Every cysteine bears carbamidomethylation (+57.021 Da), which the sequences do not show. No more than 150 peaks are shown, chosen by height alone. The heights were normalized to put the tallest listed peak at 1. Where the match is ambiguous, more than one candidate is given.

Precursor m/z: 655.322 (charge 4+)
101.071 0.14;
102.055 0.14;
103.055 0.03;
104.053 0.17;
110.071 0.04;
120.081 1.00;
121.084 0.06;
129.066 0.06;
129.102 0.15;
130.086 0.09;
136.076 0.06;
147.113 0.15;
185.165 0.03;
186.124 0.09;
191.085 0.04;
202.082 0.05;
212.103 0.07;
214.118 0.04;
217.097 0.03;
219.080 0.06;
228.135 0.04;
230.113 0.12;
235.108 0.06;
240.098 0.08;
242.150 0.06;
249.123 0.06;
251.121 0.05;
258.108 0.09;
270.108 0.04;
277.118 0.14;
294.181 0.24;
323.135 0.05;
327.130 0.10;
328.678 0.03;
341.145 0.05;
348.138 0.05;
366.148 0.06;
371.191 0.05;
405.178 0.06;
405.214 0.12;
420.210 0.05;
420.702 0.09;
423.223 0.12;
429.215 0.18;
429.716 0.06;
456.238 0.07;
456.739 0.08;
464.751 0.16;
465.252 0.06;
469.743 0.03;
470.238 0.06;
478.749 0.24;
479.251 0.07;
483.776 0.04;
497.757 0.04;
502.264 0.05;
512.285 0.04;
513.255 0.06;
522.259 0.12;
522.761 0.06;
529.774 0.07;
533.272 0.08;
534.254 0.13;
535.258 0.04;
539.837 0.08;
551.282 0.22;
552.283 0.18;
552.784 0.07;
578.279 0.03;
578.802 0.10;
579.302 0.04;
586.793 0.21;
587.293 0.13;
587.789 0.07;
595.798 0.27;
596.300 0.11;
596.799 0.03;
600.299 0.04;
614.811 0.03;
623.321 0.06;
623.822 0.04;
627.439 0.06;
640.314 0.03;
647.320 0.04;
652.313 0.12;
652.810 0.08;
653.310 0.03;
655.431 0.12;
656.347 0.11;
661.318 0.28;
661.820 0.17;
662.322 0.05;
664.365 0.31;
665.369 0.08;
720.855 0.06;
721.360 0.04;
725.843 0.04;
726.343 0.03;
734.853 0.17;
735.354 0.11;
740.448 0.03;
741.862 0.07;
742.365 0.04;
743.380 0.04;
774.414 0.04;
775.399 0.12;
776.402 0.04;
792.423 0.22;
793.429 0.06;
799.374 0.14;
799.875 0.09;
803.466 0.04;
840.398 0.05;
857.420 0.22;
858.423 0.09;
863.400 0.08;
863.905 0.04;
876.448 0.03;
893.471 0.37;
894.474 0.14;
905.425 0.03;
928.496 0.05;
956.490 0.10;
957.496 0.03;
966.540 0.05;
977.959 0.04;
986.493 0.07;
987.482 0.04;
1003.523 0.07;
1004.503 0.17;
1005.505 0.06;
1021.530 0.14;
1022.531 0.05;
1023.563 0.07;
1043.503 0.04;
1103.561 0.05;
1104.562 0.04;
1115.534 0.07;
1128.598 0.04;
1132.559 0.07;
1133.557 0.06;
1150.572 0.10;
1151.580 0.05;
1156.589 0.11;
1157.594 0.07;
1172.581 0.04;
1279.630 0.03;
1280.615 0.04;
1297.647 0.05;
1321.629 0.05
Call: KRAGGAN[+0.9840]SNVFSMFEQTQIQEFK
Estimated confidence: 0.80
Other possibilities: KRAGGANSN[+0.9840]VFSMFEQTQIQEFK 0.10
The doubt is over which residue is modified.
Protein match: Myosin regulatory light chain 2, ventricular/cardiac muscle isoform (MYL2, P10916)
Residues: 8-30
Ions assigned, taking the likeliest candidate: 147.113 [y1]; 294.181 [y2]; 423.223 [y3]; 551.282 [y4]; 664.365 [y5]; 792.423 [y6]; 893.471 [y7]; 1021.530 [y8]; 1150.572 [y9]; 1297.647 [y10]; 328.678 [b7²⁺]; 743.380 [b8]; 857.420 [b9]; 429.215 [b9²⁺]; 956.490 [b10]; 478.749 [b10²⁺]; 1103.561 [b11]; 595.798 [b12²⁺]; 1321.629 [b13]; 661.318 [b13²⁺]; 734.853 [b14²⁺]; 799.374 [b15²⁺]; 863.400 [b16²⁺]; 977.959 [b18²⁺]; 129.102 [y1-H2O]; 130.086 [y1-NH3]; 405.214 [y3-H2O]; 533.272 [y4-H2O]; 534.254 [y4-NH3]; 774.414 [y6-H2O]; 775.399 [y6-NH3]; 876.448 [y7-NH3]; 1003.523 [y8-H2O]; 1004.503 [y8-NH3]; 502.264 [y8-H2O²⁺]; 1132.559 [y9-H2O]; 1279.630 [y10-H2O]; 1280.615 [y10-NH3]; 640.314 [y10-H2O²⁺]; 840.398 [b9-NH3]; 420.210 [b9-H2O²⁺]; 420.702 [b9-NH3²⁺]; 469.743 [b10-H2O²⁺]; 470.238 [b10-NH3²⁺]; 1172.581 [b12-H2O]; 586.793 [b12-H2O²⁺]; 725.843 [b14-H2O²⁺]; 928.496 [a10]; 129.066 [internal-AG]; 186.124 [internal-NV-CO]; 191.085 [internal-SM-CO]; 202.082 [internal-SN]; 212.103 [internal-QT-H2O]; 214.118 [internal-NV]; 217.097 [internal-FS-H2O]; 219.080 [internal-SM]; 230.113 [internal-QT]; 235.108 [internal-FS]; 240.098 [internal-EQ-H2O]; 242.150 [internal-QI]; 249.123 [internal-FE-CO]; 258.108 [internal-EQ]; 277.118 [internal-FE]; 348.138 [internal-FSM-H2O]; 366.148 [internal-FSM]; 371.191 [internal-IQE]; 405.178 [internal-FEQ]; 101.071 [immonium Q]; 102.055 [immonium E]; 104.053 [immonium M]; 120.081 [immonium F]; 121.084 [immonium F+i]; 429.716 [b9²⁺+i]; 479.251 [b10²⁺+i]; 535.258 [y4-NH3+i]; 587.293 [b12-H2O²⁺+i]; 587.789 [b12-H2O²⁺+2i]; 596.300 [b12²⁺+i]; 596.799 [b12²⁺+2i]; 661.820 [b13²⁺+i]; 662.322 [b13²⁺+2i]; 665.369 [y5+i]; 726.343 [b14-H2O²⁺+i]; 735.354 [b14²⁺+i]; 776.402 [y6-NH3+i]; 793.429 [y6+i]; 799.875 [b15²⁺+i]; 858.423 [b9+i]; 863.905 [b16²⁺+i]; 894.474 [y7+i]; 957.496 [b10+i]; 1005.505 [y8-NH3+i]; 1022.531 [y8+i]; 1104.562 [b11+i]; 1133.557 [y9-H2O+i]; 1151.580 [y9+i]

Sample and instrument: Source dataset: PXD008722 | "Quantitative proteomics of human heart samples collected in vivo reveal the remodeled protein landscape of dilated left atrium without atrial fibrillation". Sampled organism(s): Homo sapiens. Sample details: material: right atrium biopsy; clinical group: mitral valve regurgitation; fraction: 5. Protease used: trypsin. Run on Q Exactive, fragmented with HCD.